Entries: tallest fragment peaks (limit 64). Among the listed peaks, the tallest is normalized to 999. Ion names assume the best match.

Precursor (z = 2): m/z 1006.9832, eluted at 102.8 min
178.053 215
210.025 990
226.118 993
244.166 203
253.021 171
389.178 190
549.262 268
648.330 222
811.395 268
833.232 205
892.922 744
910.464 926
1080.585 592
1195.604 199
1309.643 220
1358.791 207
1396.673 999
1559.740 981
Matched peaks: 226.118 -> PQ internal, 549.262 -> y5, 648.330 -> y6, 811.395 -> y7, 892.922 -> y16^2+, 910.464 -> y8, 1080.585 -> y10, 1195.604 -> y11, 1309.643 -> y12, 1396.673 -> y13, 1559.740 -> y14
Rank 1: IDPQYSNDAVVYVTDASR
Est. probability: 99%
Elemental formula: C87H133N23O32
Theoretical neutral mass: 2011.9487 Da
Share of listed intensity explained: 75%
Source protein: Methionine synthase (metH, Q9I2Q2)
Residues: 852-869
Organism: Pseudomonas aeruginosa
Residues whose order the peaks leave open: I1-D2, P3-Q4, A9-V10, T14-R18

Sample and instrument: The sample material stems from Pseudomonas aeruginosa PAO1. Recorded for this sample: strain: PAO1; material: cell lysate; medium: iron-starvation medium. Protein digestion was performed with trypsin. MS instrument: Q Exactive.